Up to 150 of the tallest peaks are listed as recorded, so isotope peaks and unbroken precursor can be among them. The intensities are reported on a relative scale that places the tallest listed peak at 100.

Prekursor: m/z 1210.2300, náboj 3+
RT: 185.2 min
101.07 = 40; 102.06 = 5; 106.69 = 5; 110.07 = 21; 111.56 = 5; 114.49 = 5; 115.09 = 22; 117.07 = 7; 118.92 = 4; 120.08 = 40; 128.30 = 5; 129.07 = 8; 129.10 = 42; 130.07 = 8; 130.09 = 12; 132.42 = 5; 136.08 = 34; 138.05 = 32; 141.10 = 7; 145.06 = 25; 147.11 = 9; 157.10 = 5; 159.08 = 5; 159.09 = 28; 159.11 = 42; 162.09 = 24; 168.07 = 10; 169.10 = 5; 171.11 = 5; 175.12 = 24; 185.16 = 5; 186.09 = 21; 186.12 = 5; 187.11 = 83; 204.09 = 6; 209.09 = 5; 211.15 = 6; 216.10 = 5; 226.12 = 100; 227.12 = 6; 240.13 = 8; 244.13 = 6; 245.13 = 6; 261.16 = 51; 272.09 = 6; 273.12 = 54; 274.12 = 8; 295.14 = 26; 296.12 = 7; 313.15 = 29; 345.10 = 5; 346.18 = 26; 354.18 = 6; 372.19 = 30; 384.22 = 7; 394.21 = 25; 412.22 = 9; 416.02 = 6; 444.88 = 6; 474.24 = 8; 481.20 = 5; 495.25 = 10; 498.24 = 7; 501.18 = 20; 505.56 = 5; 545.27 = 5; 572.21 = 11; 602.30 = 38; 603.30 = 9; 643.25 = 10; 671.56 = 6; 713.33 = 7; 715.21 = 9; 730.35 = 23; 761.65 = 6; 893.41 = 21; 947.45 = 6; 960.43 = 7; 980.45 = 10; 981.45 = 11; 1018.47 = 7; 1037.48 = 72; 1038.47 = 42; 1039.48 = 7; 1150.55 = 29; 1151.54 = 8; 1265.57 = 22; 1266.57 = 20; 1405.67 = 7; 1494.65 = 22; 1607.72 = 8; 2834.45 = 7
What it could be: {"VSGQPQSVTASSDKAFEDWLNDDLGSYQGAQGNR selected as M+1": "90%"}
Protein: ADP-ribosylation factor GTPase-activating protein 1 (ARFGAP1, Q8N6T3); Position in protein: 149-182; Organism: Homo sapiens; Neutral mass: 3627.668 Da (M+1 peak)
Assignments: 101.07 immonium Q; 102.06 immonium E; 117.07 int SG-28; 120.08 immonium F; 129.07 int GA; 136.08 immonium Y; 145.06 int SG; 159.08 int AS; 159.09 immonium W; 159.11 a2; 169.10 b2-18; 171.11 int LG; 175.12 y1; 186.09 int GQ; 187.11 b2; 216.10 int QS; 226.12 b3-18; 227.12 b3-18+i; 244.13 b3; 273.12 int SGQ; 274.12 int SGQ+i; 295.14 int PQS-18; 313.15 int PQS; 345.10 int NDD; 346.18 y3; 354.18 b4-18; 372.19 b4; 412.22 int PQSV; 474.24 y4; 545.27 y5; 602.30 y6; 603.30 y6+i; 713.33 y7-17; 730.35 y7; 893.41 y8; 980.45 y9; 981.45 y9+i; 1037.48 y10; 1038.47 y10+i; 1039.48 y10+2i; 1150.55 y11; 1151.54 y11+i; 1265.57 y12; 1266.57 y12+i; 1494.65 y14; 1607.72 y15

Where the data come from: Species sampled: Homo sapiens. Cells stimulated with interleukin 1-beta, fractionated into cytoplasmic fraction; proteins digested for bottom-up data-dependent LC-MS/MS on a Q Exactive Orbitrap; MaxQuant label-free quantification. Experimental condition: strain: HUVEC (primary human umbilical vein endothelial cells); material: endothelial cells; treatment: interleukin 1-beta; extract: cytoplasmic fraction; method: Q Exactive, data-dependent acquisition, label-free. Digestion enzyme: trypsin. These are HCD spectra.